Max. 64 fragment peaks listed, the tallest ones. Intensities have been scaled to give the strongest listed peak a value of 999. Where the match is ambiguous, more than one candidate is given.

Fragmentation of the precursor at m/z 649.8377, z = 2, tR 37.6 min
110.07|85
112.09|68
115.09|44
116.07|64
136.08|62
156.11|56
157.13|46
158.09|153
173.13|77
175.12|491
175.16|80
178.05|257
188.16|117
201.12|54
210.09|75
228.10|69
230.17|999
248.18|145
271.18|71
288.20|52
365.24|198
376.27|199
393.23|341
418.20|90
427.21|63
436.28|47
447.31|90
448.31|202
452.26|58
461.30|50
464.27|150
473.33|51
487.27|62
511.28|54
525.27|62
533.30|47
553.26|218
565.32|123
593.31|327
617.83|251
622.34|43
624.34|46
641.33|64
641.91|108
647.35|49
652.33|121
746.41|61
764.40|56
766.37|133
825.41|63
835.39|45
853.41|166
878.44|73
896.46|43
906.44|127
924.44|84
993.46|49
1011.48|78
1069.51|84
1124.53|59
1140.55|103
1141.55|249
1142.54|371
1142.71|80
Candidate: [TMT6plex]-YC[Carbamidomethyl]VNSASLR 99%
Intensity explained: 47% | Bond coverage: 8 of 8 | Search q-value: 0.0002 | Residues whose order the peaks leave open: none
Peak identities: 112.09: imm. R-NH3, 136.08: imm. Y, 158.09: y1-NH3, 175.12: y1, 230.17: cleaved tag, 271.18: y2-NH3, 288.20: y2, 365.24: a1, 393.23: b1, 525.27: a2, 533.30: y5, 553.26: b2, 624.34: a3, 647.35: y6, 652.33: b3, 746.41: y7, 766.37: b4, 825.41: a5, 835.39: b5-H2O, 853.41: b5, 906.44: y8, 924.44: b6, 993.46: b7-H2O, 1011.48: b7

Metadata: The protease here was trypsin.